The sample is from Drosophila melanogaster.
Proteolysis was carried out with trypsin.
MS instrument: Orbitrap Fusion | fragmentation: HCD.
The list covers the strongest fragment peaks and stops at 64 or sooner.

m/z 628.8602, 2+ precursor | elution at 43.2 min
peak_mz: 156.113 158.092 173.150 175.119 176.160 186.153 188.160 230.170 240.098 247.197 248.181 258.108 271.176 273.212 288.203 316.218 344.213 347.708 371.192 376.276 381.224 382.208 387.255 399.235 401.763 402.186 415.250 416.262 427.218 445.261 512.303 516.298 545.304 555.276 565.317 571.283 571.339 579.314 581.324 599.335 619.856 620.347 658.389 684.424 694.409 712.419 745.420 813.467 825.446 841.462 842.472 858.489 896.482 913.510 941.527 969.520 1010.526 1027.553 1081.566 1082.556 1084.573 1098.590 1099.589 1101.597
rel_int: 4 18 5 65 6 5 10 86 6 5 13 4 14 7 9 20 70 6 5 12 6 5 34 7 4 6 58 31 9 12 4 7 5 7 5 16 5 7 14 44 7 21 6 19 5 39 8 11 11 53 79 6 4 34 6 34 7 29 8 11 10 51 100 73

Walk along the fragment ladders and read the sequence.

The precursor m/z of 628.8602 at charge 2+ translates to a neutral mass of 1255.706 Da.

y ions read from the C-terminal end; the starting point is water plus a proton (19.018):
y1 175.119: +156.101 = R
y2 288.203: +113.084 = L/I
y3 416.262: +128.059 = Q
y4 545.304: +129.042 = E
y5 658.389: +113.085 = L/I
y6 745.420: +87.031 = S
y7 842.472: +97.052 = P
y8 913.510: +71.038 = A
Mass difference, last y ion to MH+: 343.20 = N with the terminal +229.16

b ladder (N-terminus first), start = proton (1.007):
b1 344.213: +343.206 = N with the terminal +229.16
b2 415.250: +71.037 = A
b3 512.303: +97.053 = P
b4 599.335: +87.032 = S
b5 712.419: +113.084 = L/I
b6 841.462: +129.043 = E
b7 969.520: +128.058 = Q
Delta (MH+ - H2O - last b): 269.18 = a mass that would fit L/I + R

Match = (+229.16)-NAPSLEQLR, mass (calc.) = 1255.709 Da. Telling L from I takes more than these masses.

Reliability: 99%
Fragment assignments: 158.092: y1-NH3, 175.119: y1, 230.170: tag ion, 240.098: int. EQ-H2O, 258.108: int. EQ, 271.176: y2-NH3, 288.203: y2, 316.218: a1, 344.213: b1, 371.192: int. LEQ, 387.255: a2, 399.235: y3-NH3, 415.250: b2, 416.262: y3, 427.218: int. PSLE, 512.303: b3, 545.304: y4, 555.276: int. PSLEQ, 571.339: a4, 581.324: b4-H2O, 599.335: b4, 619.856: precursor-H2O++, 620.347: precursor-NH3++, 658.389: y5, 684.424: a5, 694.409: b5-H2O, 712.419: b5, 745.420: y6, 813.467: a6, 825.446: y7-NH3, 841.462: b6, 842.472: y7, 896.482: y8-NH3, 913.510: y8, 941.527: a7, 969.520: b7